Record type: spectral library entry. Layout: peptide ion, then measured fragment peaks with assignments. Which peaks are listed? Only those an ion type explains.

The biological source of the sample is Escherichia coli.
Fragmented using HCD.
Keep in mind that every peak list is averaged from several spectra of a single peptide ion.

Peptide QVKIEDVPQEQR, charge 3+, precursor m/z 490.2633
[102.055,5] E immonium
[158.092,4] y1-NH3+
[175.119,26] y1+
[198.124,5] PQ-CO internal
[200.139,6] a2+
[210.124,4] b2-H2O+
[226.118,17] PQ internal
[228.134,4] b2+
[286.150,4] y2-NH3+
[303.177,28] y2+
[320.656,18] y5-NH3++
[329.169,73] y5++
[348.190,10] b6-H2O++
[355.161,6] PQE internal
[358.160,4] IED internal
[397.724,3] b7-H2O++
[414.209,3] y3-H2O+
[432.220,24] y3+
[452.287,7] b4-NH3+
[486.255,6] KIED internal
[542.267,4] y4-H2O+
[543.252,11] y4-NH3+
[560.278,38] y4+
[581.331,5] b5-NH3+
[640.304,6] y5-NH3+
[657.331,100] y5+
[695.371,12] b6-H2O+
[696.358,16] b6-NH3+
[713.382,16] b6+
[794.438,8] b7-H2O+
[795.429,5] b7-NH3+
[812.448,4] b7+
Probability: 99%